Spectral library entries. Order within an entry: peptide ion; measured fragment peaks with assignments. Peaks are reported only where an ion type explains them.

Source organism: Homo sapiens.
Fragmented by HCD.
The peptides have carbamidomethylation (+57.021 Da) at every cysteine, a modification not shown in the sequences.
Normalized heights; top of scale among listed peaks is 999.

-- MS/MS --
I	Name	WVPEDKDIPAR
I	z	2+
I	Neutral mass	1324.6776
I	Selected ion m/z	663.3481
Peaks
- 159.092 (20) imm. W
- 175.119 (47) y1
- 199.108 (38) internal-PE-28
- 227.102 (51) internal-PE
- 258.160 (318) a2
- 286.155 (71) b2
- 342.129 (43) internal-PED
- 343.208 (66) y3
- 407.725 (32) y7^2
- 456.293 (132) y4
- 463.244 (17) y8-18^2
- 470.226 (17) internal-PEDK
- 472.245 (26) y8^2
- 511.770 (18) y9-18^2
- 520.773 (999) y9^2
- 570.305 (26) y10^2
- 571.321 (65) y5
- 585.254 (46) internal-PEDKD
- 654.831 (17) parent-17^2
- 698.336 (27) internal-PEDKDI
- 814.439 (94) y7
- 943.484 (41) y8
- 1040.539 (479) y9
Confidence: almost certain, 99%